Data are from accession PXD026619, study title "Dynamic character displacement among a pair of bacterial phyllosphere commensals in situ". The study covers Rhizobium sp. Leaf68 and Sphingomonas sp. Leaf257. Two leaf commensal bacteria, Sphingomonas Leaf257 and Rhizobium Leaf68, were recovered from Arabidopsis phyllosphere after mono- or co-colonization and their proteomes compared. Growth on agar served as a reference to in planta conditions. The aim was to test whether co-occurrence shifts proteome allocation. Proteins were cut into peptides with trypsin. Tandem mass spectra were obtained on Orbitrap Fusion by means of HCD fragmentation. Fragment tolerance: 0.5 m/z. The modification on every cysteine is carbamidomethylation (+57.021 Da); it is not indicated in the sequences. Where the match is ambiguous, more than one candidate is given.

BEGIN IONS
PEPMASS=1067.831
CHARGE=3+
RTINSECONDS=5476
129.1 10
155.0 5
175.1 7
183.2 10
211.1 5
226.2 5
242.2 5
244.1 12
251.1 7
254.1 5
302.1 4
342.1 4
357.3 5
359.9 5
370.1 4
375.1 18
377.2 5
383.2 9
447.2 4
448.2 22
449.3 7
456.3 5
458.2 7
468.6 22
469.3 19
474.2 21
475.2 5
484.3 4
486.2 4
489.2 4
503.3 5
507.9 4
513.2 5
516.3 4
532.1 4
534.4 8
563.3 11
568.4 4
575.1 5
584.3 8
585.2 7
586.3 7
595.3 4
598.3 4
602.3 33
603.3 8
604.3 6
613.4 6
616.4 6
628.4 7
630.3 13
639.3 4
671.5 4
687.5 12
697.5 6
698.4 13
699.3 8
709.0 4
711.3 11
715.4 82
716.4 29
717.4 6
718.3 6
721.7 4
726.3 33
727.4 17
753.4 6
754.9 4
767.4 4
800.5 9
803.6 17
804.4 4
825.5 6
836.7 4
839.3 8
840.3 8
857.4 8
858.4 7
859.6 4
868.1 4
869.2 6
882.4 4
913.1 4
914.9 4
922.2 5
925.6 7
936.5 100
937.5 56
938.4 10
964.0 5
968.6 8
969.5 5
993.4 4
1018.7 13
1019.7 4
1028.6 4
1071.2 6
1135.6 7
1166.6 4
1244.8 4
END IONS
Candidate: IKNEMVPGVEGGMTQYDGEVMPIYDAAMR
P(correct): 99%
Competing matches: none found
PTMs: none
Chemical formula: C137H217N35O45S4
Calculated mass: 3200.4651 Da
Matched intensity: 47%
From protein: Aconitate hydratase (SB4_09165, A0A147IVH2)
Observed mass: 3200.471 Da
Annotation: 175.1 (y1) | 242.2 (b2) | 377.2 (y3) | 448.2 (y4) | 449.3 (y4 M+1) | 534.4 (y9^2+) | 563.3 (y5) | 598.3 (b5-18) | 616.4 (b5) | 687.5 (a6) | 698.4 (b6-17) | 699.3 (b6-17 M+1) | 715.4 (b6) | 716.4 (b6 M+1) | 726.3 (y6) | 727.4 (y6 M+1) | 839.3 (y7) | 868.1 (b16^2+) | 925.6 (b17^2+) | 936.5 (y8) | 937.5 (y8 M+1) | 968.6 (b9) | 969.5 (b9 M+1) | 1018.7 (b19^2+) | 1166.6 (y10)